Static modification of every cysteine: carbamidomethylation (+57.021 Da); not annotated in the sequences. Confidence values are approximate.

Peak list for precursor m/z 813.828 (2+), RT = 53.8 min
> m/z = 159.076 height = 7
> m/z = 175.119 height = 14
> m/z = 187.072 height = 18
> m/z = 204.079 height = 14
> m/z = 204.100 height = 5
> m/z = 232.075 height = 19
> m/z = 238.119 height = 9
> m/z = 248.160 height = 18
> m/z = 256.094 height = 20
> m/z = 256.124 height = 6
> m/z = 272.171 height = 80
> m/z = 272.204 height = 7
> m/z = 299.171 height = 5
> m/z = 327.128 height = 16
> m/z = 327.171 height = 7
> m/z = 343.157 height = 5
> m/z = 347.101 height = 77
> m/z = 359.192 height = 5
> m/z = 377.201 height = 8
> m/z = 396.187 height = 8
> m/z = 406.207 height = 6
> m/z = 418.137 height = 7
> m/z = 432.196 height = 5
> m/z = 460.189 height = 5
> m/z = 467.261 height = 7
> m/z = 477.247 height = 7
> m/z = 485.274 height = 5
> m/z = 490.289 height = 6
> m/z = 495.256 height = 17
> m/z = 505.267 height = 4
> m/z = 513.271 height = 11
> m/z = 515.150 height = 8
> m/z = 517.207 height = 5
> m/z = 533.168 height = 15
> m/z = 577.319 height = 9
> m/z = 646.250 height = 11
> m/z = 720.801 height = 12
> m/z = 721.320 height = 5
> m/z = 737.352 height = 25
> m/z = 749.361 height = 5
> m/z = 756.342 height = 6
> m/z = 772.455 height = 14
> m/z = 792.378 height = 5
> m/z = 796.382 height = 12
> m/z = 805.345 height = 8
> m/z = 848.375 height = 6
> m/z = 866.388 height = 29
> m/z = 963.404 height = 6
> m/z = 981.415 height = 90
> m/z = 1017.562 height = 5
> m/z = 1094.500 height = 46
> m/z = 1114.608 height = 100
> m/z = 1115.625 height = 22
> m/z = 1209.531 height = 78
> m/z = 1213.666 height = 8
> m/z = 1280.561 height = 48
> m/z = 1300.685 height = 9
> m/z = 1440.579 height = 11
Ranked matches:
#1 GECADIDECSLETK (0.99)
Bond coverage: 11 of 13
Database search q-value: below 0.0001
Order taken from the database: G1-E2, T13-K14
Ion assignments:
| m/z | ion |
|---|---|
| 248.160 | y2 |
| 377.201 | y3 |
| 490.289 | y4 |
| 577.319 | y5 |
| 737.352 | y6 |
| 866.388 | y7 |
| 981.415 | y8 |
| 1094.500 | y9 |
| 1209.531 | y10 |
| 1280.561 | y11 |
| 1440.579 | y12 |
| 720.801 | y12^2 |
| 187.072 | b2 |
| 347.101 | b3 |
| 418.137 | b4 |
| 533.168 | b5 |
| 646.250 | b6 |
| 359.192 | y3-H2O |
| 848.375 | y7-H2O |
| 963.404 | y8-H2O |
| 515.150 | b5-H2O |
| 159.076 | a2 |
| 204.079 | internal CA-CO |
| 232.075 | internal CA |

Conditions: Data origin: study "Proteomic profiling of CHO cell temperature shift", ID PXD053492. Sample source (organism): Cricetulus griseus. Sample conditions: strain: CHO-K1 (monoclonal antibody producing); material: cells; medium: SFM-II; treatment: temperature shift to 31 °C. The digest was prepared with trypsin. These are HCD spectra acquired on Orbitrap Eclipse.